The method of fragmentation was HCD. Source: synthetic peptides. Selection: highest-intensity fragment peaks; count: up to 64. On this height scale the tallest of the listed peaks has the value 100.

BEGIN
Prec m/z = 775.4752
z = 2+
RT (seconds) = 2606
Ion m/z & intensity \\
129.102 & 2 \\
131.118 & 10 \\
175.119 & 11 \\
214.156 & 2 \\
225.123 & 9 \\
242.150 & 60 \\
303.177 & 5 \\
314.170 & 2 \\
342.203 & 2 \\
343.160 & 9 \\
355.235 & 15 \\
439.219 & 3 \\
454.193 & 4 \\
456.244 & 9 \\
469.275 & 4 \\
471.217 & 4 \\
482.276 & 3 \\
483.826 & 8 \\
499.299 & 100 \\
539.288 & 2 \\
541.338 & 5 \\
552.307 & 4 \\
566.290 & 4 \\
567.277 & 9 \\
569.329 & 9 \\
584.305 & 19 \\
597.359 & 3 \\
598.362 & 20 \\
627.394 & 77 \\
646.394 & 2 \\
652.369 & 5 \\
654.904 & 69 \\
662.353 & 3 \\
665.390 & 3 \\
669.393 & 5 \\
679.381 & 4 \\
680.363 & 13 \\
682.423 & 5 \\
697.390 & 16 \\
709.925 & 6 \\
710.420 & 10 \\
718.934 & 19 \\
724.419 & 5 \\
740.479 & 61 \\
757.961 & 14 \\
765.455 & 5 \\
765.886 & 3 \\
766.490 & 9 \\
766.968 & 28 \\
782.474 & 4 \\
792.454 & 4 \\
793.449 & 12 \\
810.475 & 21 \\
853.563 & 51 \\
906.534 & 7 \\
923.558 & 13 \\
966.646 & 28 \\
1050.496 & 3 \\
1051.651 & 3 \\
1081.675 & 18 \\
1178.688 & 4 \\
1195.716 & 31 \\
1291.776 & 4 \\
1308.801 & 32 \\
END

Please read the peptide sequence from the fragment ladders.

Precursor m/z = 775.4752, charge = 2+, neutral mass = 1548.936 Da.

Reading the y ions from the C-terminus, with water plus a proton (19.018) as the start:
y1 175.119: +156.101 = R
y2 303.177: +128.058 = Q
y4 499.299: +196.122 = a mass that would fit P + V
y5 627.394: +128.095 = K
y6 740.479: +113.085 = L/I
y7 853.563: +113.084 = L/I
y8 966.646: +113.083 = L/I
y9 1081.675: +115.029 = D
y10 1195.716: +114.041 = N
y11 1308.801: +113.085 = L/I
Remainder from the last y ion to MH+: 241.14 = a mass that would fit L/I + Q

b ions read from the N-terminal end; the starting point is a proton (1.007):
b2 242.150: +241.143 = a mass that would fit L/I + Q
b3 355.235: +113.085 = L/I
b4 469.275: +114.040 = N
b5 584.305: +115.030 = D
b6 697.390: +113.085 = L/I
b7 810.475: +113.085 = L/I
b8 923.558: +113.083 = L/I
b9 1051.651: +128.093 = K

What the steps support is {241.143}LNDLLLK{196.122}QR; they leave the rest open. L is written for L/I.

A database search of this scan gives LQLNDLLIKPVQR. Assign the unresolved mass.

LQ weighs 241.143, for the gap of 241.143.
PV weighs 196.121, for the gap of 196.122.
Whole peptide: calculated 1548.935 Da, measured 1548.936.

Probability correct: 0.99
Interpreted peaks:
y1	175.12
a2	214.16
b2-NH3	225.12
b2	242.15
y2	303.18
int(DLL)	342.20
int(LND)	343.16
b3	355.24
int(LNDL)	456.24
b4	469.28
int(QLND)	471.22
y4-NH3	482.28
y8++	483.83
y4	499.30
y9++	541.34
b5-H2O	566.29
b5-NH3	567.28
b5	584.31
y10++	598.36
y5	627.39
y11-NH3++	646.39
y11++	654.90
a6	669.39
b6-H2O	679.38
b6-NH3	680.36
b6	697.39
y12-H2O++	709.93
y12-NH3++	710.42
y12++	718.93
y6	740.48
precursor-NH3++	766.97
a7	782.47
b7-H2O	792.45
b7-NH3	793.45
b7	810.48
y7	853.56
b8-NH3	906.53
b8	923.56
y8	966.65
b9	1051.65
y9	1081.68
y10-NH3	1178.69
y10	1195.72
y11-NH3	1291.78
y11	1308.80